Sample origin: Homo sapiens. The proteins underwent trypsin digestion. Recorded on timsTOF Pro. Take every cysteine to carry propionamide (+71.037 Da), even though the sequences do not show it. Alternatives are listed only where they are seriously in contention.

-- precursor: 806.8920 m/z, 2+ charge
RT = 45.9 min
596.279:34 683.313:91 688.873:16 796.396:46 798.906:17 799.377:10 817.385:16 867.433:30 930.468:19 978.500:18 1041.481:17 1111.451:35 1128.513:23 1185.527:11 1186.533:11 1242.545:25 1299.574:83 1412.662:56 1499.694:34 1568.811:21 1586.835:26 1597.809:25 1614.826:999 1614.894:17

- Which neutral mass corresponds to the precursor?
  1611.769 Da, where the mass equals 2 times (m/z − 1.00728).

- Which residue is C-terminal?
  Arginine, symbol R.

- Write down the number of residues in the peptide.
  The peptide has 17 residues.

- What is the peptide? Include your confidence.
  1) ISIGGGSCAISGGYGSR (prob. 99%)

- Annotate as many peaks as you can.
  596.279 is y6, 683.313 is y7, 796.396 is y8, 799.377 is b9-H2O, 817.385 is b9, 867.433 is y9, 930.468 is b10, 1041.481 is y10, 1128.513 is y11, 1185.527 is y12, 1186.533 is y12 isotope, 1242.545 is y13, 1299.574 is y14, 1412.662 is y15, 1499.694 is y16

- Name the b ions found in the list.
  b9 and b10.

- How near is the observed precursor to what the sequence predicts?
  Theory gives m/z 806.8910; the error is then +1.2 ppm.

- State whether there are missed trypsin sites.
  None.

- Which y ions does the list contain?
  y6, y7, y8, y9, y10, y11, y12, y13, y14, y15 and y16.